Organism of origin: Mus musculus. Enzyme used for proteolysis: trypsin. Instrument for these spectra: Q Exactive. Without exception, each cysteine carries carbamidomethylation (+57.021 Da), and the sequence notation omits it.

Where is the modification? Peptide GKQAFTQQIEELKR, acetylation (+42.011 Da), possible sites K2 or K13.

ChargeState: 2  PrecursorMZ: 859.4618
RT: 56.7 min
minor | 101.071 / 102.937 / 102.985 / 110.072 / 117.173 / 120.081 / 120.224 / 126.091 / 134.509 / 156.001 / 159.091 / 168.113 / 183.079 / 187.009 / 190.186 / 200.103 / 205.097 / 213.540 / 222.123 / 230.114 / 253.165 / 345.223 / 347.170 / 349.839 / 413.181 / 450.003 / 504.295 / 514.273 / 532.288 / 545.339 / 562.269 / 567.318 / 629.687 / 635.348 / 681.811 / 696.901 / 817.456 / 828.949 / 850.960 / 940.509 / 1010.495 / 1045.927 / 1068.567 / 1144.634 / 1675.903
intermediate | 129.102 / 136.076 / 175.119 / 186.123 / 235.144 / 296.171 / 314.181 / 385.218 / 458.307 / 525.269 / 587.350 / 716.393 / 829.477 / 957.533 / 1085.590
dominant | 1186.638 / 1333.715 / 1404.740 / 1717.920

Ion evidence (y9 at 1186.638, y10 at 1333.715 and y11 at 1404.740) fits K13, not K2. So it is K13: GKQAFTQQIEELK[+42.0106]R.

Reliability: 0.99
Interpreted peaks: 101.07 immonium Q | 120.08 immonium F | 126.09 immonium K(ac)-NH3 | 168.11 b2-H2O | 175.12 y1 | 186.12 b2 | 200.10 internal QA | 230.11 internal TQ | 296.17 b3-H2O | 314.18 b3 | 345.22 y2 | 347.17 internal QAF | 385.22 b4 | 458.31 y3 | 504.30 a5 | 514.27 b5-H2O | 532.29 b5 | 587.35 y4 | 716.39 y5 | 829.48 y6 | 940.51 y7-NH3 | 957.53 y7 | 1068.57 y8-NH3 | 1085.59 y8 | 1186.64 y9 | 1333.72 y10 | 1404.74 y11 | 1717.92 precursor